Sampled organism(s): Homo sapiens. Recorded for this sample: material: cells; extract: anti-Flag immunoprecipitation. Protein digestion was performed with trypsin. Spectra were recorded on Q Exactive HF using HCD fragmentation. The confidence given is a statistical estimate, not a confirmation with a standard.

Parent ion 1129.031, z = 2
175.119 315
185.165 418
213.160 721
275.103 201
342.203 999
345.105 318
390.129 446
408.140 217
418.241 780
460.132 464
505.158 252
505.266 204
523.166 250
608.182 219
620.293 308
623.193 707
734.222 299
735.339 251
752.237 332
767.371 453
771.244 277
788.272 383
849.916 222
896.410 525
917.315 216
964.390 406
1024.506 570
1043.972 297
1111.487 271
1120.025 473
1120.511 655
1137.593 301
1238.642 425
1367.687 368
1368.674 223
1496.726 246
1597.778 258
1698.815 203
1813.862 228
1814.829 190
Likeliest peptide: GLSE(cam)DTTEETLKESFDGSVR
Conf.: moderate, 65%
Alternative assignments: GLSED(cam)TTEETLKESFDGSVR (very low, 5%); something else (very low, 30%)
These differ only in where the modification sits.
Assignments (top candidate): 418.24 -> y4+ | 1120.51 -> p-NH3++ | 1024.51 -> y9+ | 896.41 -> y8+ | 1120.03 -> p-H2O++ | 767.37 -> y7+ | 1238.64 -> y11+ | 1367.69 -> y12+ | 175.12 -> y1+ | 1137.59 -> y10+ | 1043.97 -> y18++ | 1597.78 -> y14+ | 1496.73 -> y13+ | 1813.86 -> y16+ | 849.92 -> y15++ | 1698.82 -> y15+